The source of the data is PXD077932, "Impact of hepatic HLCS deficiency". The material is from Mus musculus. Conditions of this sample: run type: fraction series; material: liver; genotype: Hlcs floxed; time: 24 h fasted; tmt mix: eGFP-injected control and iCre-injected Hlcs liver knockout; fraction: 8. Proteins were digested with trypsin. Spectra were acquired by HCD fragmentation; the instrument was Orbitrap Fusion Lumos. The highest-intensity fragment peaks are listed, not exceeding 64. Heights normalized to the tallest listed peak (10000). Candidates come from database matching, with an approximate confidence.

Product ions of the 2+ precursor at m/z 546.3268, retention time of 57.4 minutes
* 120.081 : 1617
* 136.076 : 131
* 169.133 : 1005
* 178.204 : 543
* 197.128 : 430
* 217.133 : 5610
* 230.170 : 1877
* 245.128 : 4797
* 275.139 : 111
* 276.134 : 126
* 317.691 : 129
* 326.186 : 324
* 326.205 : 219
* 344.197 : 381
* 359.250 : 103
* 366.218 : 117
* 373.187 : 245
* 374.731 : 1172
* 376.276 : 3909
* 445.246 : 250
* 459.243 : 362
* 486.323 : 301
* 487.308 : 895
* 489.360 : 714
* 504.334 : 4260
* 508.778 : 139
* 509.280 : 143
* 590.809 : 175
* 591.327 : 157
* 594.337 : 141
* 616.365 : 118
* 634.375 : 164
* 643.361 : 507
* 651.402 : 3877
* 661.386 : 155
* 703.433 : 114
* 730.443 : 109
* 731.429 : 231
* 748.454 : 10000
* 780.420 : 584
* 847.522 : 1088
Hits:
#1 FPVPFQK[+229.1629]	99%
Calculated mass: 1090.6378 Da; Precursor error: +1.1 ppm; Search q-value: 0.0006; Precursor neutral mass: 1090.639 Da; Stretches of unproven order: F1-P2
Matched peaks:
748.45,y4
217.13,a2
245.13,b2
504.33,y2
376.28,y1
651.40,y3
230.17,cleaved tag
120.08,immonium F
374.73,y4(2+)
847.52,y5
169.13,internal PV-CO
487.31,y2-NH3
197.13,internal PV
344.20,b3
326.19,b3-H2O
486.32,y2-H2O
373.19,internal PFQ
731.43,y4-NH3
634.38,y3-NH3
276.13,internal FQ
366.22,y4-NH3(2+)
730.44,y4-H2O
359.25,y1-NH3